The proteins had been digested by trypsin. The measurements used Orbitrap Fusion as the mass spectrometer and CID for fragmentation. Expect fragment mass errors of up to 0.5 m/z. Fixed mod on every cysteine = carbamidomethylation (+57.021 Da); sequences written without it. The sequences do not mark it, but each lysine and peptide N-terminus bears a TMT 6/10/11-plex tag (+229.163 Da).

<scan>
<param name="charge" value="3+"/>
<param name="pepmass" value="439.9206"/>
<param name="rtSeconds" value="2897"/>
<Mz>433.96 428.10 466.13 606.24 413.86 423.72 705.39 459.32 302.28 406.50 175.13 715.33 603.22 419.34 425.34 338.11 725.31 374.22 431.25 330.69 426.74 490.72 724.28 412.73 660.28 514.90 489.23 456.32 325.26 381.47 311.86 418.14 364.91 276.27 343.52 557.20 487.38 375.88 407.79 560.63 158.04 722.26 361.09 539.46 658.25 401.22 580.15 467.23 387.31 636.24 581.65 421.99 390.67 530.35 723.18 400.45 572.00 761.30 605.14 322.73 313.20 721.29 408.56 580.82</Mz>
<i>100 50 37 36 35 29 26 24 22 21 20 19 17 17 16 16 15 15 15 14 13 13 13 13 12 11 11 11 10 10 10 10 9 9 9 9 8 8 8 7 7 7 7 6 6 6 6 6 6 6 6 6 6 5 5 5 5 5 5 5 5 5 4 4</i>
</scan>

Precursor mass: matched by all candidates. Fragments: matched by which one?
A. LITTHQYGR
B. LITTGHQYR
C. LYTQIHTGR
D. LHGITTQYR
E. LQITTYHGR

Candidate B: LITTGHQYR. Tally of matched b and y ions: 11 for A, 18 for B, 4 for C, 10 for D and 3 for E.

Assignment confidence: very high
Explained peaks: y1-NH3 at 158.04 | y1 at 175.13 | y4++ at 302.28 | y5++ at 330.69 | y2 at 338.11 | y6++ at 381.47 | b6++ at 426.74 | p-H2O+++ at 433.96 | b2 at 456.32 | y3 at 466.13 | y3 isotope at 467.23 | b7++ at 490.72 | b3 at 557.20 | y4 at 603.22 | y5 at 660.28 | b5 at 715.33 | y6 at 761.30